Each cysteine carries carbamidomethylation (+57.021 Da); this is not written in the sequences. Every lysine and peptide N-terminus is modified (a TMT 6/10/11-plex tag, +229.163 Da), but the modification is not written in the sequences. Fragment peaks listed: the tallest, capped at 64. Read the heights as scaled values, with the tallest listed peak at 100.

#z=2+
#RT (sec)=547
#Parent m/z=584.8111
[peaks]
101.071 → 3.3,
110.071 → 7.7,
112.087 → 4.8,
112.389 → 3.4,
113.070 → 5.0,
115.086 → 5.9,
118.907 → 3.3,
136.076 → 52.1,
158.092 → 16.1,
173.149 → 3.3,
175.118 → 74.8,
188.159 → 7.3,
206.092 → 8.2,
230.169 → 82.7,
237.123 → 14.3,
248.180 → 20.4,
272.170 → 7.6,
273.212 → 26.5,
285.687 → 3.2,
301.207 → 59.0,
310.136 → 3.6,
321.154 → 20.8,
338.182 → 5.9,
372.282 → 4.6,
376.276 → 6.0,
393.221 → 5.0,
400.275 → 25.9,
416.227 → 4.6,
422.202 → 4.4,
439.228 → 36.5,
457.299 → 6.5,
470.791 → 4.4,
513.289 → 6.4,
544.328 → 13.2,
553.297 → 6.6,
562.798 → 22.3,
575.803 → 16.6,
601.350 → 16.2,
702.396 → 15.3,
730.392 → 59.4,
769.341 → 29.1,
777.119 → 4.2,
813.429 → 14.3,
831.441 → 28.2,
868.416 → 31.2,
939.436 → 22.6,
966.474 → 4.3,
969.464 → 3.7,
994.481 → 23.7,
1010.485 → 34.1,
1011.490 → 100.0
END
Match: AVGSGETYR 0.99
PTMs: only the fixed ones | Molecular formula: C47[13C]4H82N13[15N]O17 | Precursor error: -0.9 ppm | Matched intensity: 65% | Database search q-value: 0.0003 | Observed mass: 1167.608 Da | Stretches of unproven order: none
Fragment assignments:
immonium R-NH3: 112.087
immonium Y: 136.076
y1-NH3+: 158.092
y1+: 175.118
cleaved tag: 230.169
a1+: 273.212
b1+: 301.207
y2-NH3+: 321.154
y2+: 338.182
a2+: 372.282
b2+: 400.275
y3-NH3+: 422.202
y3+: 439.228
b3+: 457.299
b4+: 544.328
precursor-H2O++: 575.803
b5+: 601.350
a6+: 702.396
b6+: 730.392
y7+: 769.341
b7-H2O+: 813.429
b7+: 831.441
y8+: 868.416

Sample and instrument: The analysed material came from Qipengyuania flava. Sample conditions: strain: 21-3; genome: CP032228; material: cells; genotype: wild type; medium: 2216E marine broth in artificial seawater. The proteins were cleaved with trypsin. These are HCD spectra acquired on Q Exactive Plus.